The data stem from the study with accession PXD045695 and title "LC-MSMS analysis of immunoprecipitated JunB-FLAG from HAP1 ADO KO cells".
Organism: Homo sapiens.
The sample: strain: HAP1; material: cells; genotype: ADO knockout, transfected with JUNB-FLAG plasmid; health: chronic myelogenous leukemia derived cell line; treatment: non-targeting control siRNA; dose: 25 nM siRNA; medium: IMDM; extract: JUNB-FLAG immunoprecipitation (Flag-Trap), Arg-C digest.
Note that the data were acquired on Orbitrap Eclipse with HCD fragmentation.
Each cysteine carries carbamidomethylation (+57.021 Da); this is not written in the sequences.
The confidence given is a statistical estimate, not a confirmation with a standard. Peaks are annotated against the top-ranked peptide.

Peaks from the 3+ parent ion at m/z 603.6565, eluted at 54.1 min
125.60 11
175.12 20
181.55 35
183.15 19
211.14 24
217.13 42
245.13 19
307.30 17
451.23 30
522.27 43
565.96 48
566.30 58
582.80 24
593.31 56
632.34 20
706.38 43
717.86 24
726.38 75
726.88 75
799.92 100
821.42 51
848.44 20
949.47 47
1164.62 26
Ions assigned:
- 175.12: y1
- 451.23: y3
- 522.27: y4
- 593.31: y5
- 706.38: y6
- 821.42: y7
- 949.47: y8
- 1164.62: y10
- 582.80: y10²⁺
- 632.34: y11²⁺
- 726.38: y13²⁺
- 799.92: y14²⁺
- 848.44: y15²⁺
- 565.96: y15³⁺
- 211.14: b2
- 717.86: y13-NH3²⁺
- 183.15: a2
- 217.13: int(PF-CO)
- 245.13: int(PF)
- 566.30: y15³⁺+i
- 726.88: y13²⁺+i
Peptide: LPFSTVSKQDLAAFER (confidence 99%)
Mods: none | Elemental formula: C82H129N21O25 | Intensity explained: 93% | Backbone bonds with an ion: 12 of 15 | Species: Homo sapiens